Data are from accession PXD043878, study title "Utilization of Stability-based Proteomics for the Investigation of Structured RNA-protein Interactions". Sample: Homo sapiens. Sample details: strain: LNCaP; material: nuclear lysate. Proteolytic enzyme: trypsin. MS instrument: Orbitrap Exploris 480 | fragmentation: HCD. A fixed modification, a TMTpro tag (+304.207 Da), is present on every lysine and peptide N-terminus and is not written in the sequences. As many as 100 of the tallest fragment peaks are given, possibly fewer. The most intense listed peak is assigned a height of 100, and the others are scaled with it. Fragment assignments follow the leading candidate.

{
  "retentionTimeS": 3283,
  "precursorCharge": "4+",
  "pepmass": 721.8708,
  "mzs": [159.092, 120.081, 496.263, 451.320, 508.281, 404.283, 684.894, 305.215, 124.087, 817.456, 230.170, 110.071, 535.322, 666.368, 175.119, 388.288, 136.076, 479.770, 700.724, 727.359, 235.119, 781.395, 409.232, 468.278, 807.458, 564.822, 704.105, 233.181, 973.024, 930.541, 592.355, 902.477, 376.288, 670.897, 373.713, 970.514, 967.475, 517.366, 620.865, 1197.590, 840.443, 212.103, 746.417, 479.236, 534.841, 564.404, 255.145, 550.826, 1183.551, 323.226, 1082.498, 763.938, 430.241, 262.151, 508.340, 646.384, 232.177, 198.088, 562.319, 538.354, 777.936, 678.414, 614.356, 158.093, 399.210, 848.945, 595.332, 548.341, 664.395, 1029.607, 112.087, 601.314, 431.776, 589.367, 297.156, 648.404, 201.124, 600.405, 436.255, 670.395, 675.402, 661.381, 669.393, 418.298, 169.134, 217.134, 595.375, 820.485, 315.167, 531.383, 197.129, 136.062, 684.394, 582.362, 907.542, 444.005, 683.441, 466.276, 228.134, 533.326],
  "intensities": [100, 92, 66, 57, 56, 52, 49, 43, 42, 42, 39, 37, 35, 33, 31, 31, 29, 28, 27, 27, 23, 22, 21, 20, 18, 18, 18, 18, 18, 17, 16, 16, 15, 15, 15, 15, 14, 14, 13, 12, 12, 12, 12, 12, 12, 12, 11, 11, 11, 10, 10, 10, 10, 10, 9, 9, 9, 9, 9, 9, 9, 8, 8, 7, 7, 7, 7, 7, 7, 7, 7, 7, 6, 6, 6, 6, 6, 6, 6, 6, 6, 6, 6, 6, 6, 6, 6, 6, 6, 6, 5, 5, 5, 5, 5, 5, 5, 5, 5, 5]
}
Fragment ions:
ion	m/z
y1	175.119
y2	262.151
y3	399.210
y4	496.263
y5	595.332
y6	666.368
y7	781.395
y8	967.475
y9	1082.498
y10	1183.551
b1	404.283
b2	535.322
b4²⁺	534.841
b5²⁺	592.355
b6²⁺	620.865
b7²⁺	684.894
b8²⁺	777.936
y1-NH3	158.093
y4-NH3	479.236
a1	376.288
immonium H	110.071
immonium R-NH3	112.087
immonium F	120.081
immonium W	159.092
tag ion	305.215
Candidates, best first: {"VMTKDGQWFTDWDAVPHSR": "99%"}
Molecular formula: C118[13C]14H196N30[15N]4O36S; Mass error: -2.9 ppm; Share of listed intensity explained: 42%; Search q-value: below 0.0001